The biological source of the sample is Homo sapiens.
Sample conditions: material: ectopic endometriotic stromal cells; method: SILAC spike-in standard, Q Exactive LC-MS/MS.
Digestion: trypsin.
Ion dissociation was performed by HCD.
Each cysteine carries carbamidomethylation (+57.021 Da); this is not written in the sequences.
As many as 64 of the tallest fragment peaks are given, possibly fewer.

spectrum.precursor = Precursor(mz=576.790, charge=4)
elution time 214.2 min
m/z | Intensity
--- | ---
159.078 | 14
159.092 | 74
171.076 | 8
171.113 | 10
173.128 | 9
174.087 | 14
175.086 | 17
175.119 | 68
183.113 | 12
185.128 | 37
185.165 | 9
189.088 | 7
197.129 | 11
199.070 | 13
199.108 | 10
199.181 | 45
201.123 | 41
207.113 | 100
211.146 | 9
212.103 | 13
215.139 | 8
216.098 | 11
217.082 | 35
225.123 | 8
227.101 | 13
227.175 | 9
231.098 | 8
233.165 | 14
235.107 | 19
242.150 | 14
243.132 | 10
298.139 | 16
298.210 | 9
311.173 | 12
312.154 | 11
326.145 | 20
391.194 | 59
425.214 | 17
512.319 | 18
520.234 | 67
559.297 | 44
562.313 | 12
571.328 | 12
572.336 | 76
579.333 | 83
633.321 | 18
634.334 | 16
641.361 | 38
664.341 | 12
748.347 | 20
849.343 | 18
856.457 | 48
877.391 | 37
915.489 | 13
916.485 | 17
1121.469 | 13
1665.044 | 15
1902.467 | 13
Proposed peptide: IRELESQISELQEDLESER at M+1
Assignment confidence: 90%
Molecular formula: C95H159N27O39 | Theoretical neutral mass: 2302.1288 Da | Protein match: Myosin-9 (MYH9, P35579) | Organism: Homo sapiens | Neutral mass: 2303.131 Da (M+1 peak) | Order not fixed by the main ion series: I1-L4, S6-Q7, I8-Q12, S17-E18
Matched peaks: 175.119 y(1), 391.194 y(3), 512.319 b(4), 520.234 y(4), 633.321 y(5), 641.361 b(5), 748.347 y(6), 856.457 b(7), 877.391 y(7)